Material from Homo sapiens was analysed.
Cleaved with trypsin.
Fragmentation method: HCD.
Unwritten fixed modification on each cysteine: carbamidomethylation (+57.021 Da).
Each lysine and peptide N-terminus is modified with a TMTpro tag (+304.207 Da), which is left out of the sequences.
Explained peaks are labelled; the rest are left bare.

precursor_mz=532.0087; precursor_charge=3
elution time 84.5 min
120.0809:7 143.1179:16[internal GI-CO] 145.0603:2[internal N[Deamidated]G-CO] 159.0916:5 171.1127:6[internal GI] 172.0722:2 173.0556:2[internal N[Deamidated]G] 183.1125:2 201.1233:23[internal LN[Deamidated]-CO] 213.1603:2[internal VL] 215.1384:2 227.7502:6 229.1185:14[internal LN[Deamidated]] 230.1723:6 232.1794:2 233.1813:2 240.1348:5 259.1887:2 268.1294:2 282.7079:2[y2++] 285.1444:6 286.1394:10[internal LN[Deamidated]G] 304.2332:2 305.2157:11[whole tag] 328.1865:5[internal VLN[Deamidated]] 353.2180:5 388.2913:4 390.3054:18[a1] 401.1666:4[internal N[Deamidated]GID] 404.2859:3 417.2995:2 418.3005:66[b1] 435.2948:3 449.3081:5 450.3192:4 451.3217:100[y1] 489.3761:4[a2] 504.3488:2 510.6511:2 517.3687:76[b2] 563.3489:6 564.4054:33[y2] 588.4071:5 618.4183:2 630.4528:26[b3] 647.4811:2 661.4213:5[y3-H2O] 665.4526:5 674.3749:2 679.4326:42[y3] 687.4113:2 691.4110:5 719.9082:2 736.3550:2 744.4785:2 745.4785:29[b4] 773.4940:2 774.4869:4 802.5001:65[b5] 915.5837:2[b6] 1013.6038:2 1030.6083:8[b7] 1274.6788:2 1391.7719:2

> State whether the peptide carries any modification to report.
Yes. Mods: deamidation on N4.

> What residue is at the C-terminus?
K, lysine.

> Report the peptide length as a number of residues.
The peptide is 9 residues long.

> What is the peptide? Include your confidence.
IVLN[Deamidated]GIDLK 99%

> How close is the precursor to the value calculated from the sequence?
Since the calculated m/z is 532.0072, the error works out to +2.8 ppm.

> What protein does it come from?
UDP-N-acetylglucosamine--peptide N-acetylglucosaminyltransferase 110 kDa subunit (OGT, O15294), residues 734 to 742.

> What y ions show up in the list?
y1, y2 and y3.